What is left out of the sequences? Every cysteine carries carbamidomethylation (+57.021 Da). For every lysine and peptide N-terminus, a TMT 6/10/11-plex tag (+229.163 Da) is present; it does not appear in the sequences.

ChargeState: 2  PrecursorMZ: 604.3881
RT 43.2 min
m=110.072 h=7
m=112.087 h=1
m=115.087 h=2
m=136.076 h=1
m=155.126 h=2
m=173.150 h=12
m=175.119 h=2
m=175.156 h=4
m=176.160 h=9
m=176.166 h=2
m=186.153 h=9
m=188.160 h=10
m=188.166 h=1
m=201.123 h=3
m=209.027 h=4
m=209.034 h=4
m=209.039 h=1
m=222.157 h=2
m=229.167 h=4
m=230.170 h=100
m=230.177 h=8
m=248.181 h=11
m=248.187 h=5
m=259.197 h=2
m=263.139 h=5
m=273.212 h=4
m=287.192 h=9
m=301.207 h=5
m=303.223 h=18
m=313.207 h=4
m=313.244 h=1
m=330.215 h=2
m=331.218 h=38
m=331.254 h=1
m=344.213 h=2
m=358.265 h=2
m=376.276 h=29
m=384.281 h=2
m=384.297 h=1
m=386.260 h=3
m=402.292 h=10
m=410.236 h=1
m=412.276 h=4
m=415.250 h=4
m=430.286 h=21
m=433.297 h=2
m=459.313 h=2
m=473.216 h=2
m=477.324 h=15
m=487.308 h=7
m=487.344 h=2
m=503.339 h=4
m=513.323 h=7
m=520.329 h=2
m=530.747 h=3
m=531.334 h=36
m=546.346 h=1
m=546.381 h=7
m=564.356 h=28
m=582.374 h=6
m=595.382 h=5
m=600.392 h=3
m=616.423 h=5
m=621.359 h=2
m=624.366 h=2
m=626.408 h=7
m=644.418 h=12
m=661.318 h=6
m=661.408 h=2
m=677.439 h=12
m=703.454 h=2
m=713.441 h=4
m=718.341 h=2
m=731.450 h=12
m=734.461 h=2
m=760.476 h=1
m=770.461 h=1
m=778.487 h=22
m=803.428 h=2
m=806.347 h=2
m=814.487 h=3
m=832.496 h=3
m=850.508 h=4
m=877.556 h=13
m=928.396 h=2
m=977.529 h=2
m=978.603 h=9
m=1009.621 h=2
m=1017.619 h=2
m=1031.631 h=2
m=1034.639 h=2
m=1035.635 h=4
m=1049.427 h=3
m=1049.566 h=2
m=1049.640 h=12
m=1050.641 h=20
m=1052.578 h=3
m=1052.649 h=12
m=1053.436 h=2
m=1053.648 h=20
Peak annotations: 230.170 (tag ion) | 331.218 (b1+) | 531.334 (b3+) | 376.276 (y1+) | 564.356 (y3+) | 778.487 (y5+) | 430.286 (b2+) | 303.223 (a1+) | 477.324 (y2+) | 877.556 (y6+) | 644.418 (b4+) | 677.439 (y4+) | 731.450 (b5+) | 402.292 (a2+) | 513.323 (b3-H2O+) | 626.408 (b4-H2O+) | 595.382 (parent-H2O++) | 616.423 (a4+) | 503.339 (a3+) | 412.276 (b2-H2O+) | 713.441 (b5-H2O+) | 814.487 (b6-H2O+) | 832.496 (b6+) | 201.123 (VT internal) | 703.454 (a5+) | 459.313 (y2-H2O+) | 358.265 (y1-H2O+) | 330.215 (y4-H2O++) | 546.346 (y3-H2O+) | 760.476 (y5-H2O+)
Sequence: TVTLSTK, secure, 99%
Modifications: only the fixed ones; Chemical formula: C48[13C]8H100N10[15N]2O16; Theoretical neutral mass: 1206.7589 Da; Error: +2.2 ppm; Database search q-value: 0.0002
Likely interfering peptide: ANMDGLK (2+), giving 415.250 (b2+) | 546.381 (y3+) | 661.318 (b4+) | 661.408 (y4+) | 718.341 (b5+)

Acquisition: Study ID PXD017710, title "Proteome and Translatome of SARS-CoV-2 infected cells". Organism: Homo sapiens. Sample details: run type: fraction series; material: cells; fraction: 6. Proteolysis: trypsin. The peptide ions were fragmented by HCD; the mass spectrometer was Q Exactive HF.